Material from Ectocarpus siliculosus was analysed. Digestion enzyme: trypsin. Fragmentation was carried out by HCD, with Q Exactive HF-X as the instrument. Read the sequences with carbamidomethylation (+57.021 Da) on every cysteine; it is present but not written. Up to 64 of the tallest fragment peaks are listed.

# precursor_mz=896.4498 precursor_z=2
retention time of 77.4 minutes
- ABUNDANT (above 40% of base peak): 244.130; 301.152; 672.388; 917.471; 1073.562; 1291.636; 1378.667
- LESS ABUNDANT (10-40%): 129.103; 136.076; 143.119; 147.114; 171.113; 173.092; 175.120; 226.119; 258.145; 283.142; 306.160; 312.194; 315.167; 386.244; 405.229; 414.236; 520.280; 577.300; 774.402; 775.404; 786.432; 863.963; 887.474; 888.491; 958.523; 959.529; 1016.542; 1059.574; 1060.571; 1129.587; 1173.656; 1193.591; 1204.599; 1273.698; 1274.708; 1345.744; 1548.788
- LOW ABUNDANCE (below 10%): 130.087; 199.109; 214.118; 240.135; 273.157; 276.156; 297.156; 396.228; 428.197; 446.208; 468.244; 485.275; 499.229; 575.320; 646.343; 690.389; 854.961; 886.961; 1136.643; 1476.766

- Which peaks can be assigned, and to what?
  y1 +R = 175.12; y2 +M = 306.16; y3 +V = 405.23; y6 +PGL = 672.39; y7 +N = 786.43; y8 +M = 917.47; y9 +V = 1016.54; y10 +G = 1073.56; y11 +M = 1204.60; y12 +S = 1291.64; y13 +S = 1378.67; y15 +GI = 1548.79; b3 +SGV = 244.13; b4 +G = 301.15; b5 +I = 414.24; b3-H2O = 226.12; b4-H2O = 283.14; b5-H2O = 396.23; a4 = 273.16; int. GI-CO = 143.12; int. GI = 171.11; int. GVG = 214.12; int. GIS-H2O = 240.14; int. GIS = 258.15

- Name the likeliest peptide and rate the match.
  SGVGISSMGVMNPGLVMR [0.99]
Apparently also in the isolation window: TAAAMATLTALGAAAEVEK/2 at m/z 895.47, with y1 = 147.11; b2 = 173.09; y2 = 276.16; b4 = 315.17; b5 = 446.21; y6 = 646.34; y8 = 774.40; y10 = 958.52; y11 = 1059.57; y13 = 1273.70